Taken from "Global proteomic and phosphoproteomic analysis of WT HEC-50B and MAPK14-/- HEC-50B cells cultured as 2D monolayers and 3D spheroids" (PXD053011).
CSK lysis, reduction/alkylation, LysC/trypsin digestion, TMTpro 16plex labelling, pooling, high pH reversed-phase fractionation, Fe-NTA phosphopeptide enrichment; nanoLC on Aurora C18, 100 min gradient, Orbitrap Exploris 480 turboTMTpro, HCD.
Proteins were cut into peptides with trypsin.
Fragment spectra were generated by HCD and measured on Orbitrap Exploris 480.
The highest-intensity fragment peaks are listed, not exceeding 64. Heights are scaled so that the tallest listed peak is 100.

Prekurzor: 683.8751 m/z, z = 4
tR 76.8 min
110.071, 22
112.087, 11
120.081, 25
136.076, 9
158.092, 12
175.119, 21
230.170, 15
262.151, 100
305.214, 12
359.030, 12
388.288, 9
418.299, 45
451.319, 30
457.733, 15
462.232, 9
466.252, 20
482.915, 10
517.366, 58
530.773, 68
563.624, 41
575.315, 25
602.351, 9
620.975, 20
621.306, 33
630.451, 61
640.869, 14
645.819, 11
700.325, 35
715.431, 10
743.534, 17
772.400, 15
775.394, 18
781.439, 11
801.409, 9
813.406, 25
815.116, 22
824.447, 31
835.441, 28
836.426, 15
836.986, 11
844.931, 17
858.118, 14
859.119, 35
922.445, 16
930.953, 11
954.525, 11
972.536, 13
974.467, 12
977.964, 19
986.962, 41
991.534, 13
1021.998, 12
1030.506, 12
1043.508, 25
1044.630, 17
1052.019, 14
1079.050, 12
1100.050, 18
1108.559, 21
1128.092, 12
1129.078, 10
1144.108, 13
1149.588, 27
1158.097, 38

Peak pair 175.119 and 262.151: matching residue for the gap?
With a residue mass of 87.032, serine (S) matches the gap of 87.032.

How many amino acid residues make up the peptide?
Peptide length = 21 residues.

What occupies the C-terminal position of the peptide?
It is arginine (R).

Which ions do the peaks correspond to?
R-17 immonium 112.087 | y1-17 158.092 | y1 175.119 | y2 262.151 | cleaved tag 305.214 | b1 418.299 | y4 462.232 | y8^2 466.252 | y12^3 482.915 | b2 517.366 | y9^2 530.773 | y14^3 563.624 | y5 575.315 | y16^3 620.975 | y16^3 isotope 621.306 | b3 630.451 | y11^2 645.819 | b4 743.534 | y20^3 772.400 | y7 775.394 | b18^3 781.439 | b19^3 824.447 | y14-17^2 836.426 | y14^2 844.931 | y16-17^2 922.445 | y16^2 930.953 | y17-17^2 986.962 | y9-17 1043.508 | b7 1044.630 | y18^2 1052.019 | y19-17^2 1100.050 | y19^2 1108.559 | y20-17^2 1149.588 | y20^2 1158.097

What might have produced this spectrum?
(tmtpro)-LVIIEGDLERTEERAELAESR
Conf.: 99%
Alternatives: n/a

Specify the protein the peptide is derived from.
Isoform 2 of Tropomyosin alpha-3 chain (TPM3, P06753-2), residues 133 to 153 (not unique: other genes encoding it, 1).

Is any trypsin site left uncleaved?
Missed sites: 2, after R10 and R14.

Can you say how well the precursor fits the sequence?
The theoretical value, m/z 683.8742, yields a relative error of +1.3 ppm.